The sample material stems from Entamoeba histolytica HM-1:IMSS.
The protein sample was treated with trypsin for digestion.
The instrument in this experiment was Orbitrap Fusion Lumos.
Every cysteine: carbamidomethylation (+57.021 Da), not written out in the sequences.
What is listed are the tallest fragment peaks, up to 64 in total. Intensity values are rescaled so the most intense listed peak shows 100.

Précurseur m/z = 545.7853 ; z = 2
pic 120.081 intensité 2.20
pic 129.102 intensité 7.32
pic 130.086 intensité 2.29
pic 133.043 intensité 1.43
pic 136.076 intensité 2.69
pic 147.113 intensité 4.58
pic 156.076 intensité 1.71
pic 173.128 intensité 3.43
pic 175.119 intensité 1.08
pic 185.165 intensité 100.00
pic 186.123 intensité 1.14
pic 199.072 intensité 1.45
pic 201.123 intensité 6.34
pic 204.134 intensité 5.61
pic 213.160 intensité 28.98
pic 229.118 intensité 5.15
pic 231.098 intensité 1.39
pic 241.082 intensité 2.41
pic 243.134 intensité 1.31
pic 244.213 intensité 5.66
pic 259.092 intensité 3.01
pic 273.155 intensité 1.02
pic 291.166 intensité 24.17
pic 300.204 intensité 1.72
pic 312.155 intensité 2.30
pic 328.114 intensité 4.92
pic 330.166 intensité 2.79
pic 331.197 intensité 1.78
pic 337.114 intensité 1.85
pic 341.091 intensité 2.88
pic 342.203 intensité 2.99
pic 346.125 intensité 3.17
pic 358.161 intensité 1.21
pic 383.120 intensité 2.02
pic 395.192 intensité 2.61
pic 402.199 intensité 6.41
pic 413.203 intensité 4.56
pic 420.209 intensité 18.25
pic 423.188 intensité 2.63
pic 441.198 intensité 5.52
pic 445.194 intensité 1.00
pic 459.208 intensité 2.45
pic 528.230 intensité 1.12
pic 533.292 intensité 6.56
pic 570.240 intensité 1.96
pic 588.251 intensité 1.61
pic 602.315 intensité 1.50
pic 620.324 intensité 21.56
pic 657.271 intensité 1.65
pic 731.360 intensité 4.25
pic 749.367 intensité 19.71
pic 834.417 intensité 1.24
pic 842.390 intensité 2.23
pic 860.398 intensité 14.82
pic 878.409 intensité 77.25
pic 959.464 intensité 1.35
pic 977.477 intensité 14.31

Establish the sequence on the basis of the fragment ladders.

The neutral mass calculated from the precursor m/z 545.7853 and charge 2+ is 1089.556 Da.

For the y series, read from the C-terminus and start from water plus a proton (19.018):
y1 147.113: +128.095 = K
y2 204.134: +57.021 = G
y3 291.166: +87.032 = S
y4 420.209: +129.043 = E
y5 533.292: +113.083 = L/I
y6 620.324: +87.032 = S
y7 749.367: +129.043 = E
y8 878.409: +129.042 = E
y9 977.477: +99.068 = V
Going from the last y ion to the whole peptide (MH+): 113.09 = L/I

Series: b; read from: N-terminus; start: a proton (1.007):
b2 213.160: +212.153 = a gap that could be L/I + V
b3 342.203: +129.043 = E

With a calculated mass of 1089.555 Da, LVEESIESGK is the matched peptide. The steps do not tell L from I, so the letters chosen there are not shown by the ladders.

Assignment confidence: very strong, 99%
Labelled peaks: 185.165 -> a2 | 878.409 -> y8 | 213.160 -> b2 | 291.166 -> y3 | 620.324 -> y6 | 749.367 -> y7 | 420.209 -> y4 | 860.398 -> y8-H2O | 977.477 -> y9 | 129.102 -> y1-H2O | 533.292 -> y5 | 402.199 -> y4-H2O | 201.123 -> internal SI | 204.134 -> y2 | 229.118 -> internal VE | 328.114 -> internal EES-H2O | 147.113 -> y1 | 731.360 -> y7-H2O | 173.128 -> internal SI-CO | 346.125 -> internal EES | 259.092 -> internal EE | 342.203 -> b3 | 330.166 -> internal ESI | 459.208 -> internal EESI | 241.082 -> internal EE-H2O | 312.155 -> internal ESI-H2O | 130.086 -> y1-NH3 | 602.315 -> y6-H2O | 231.098 -> internal EE-CO | 959.464 -> y9-H2O | 243.134 -> internal IE | 358.161 -> internal VEE | 186.123 -> y2-H2O | 273.155 -> y3-H2O | 445.194 -> internal VEES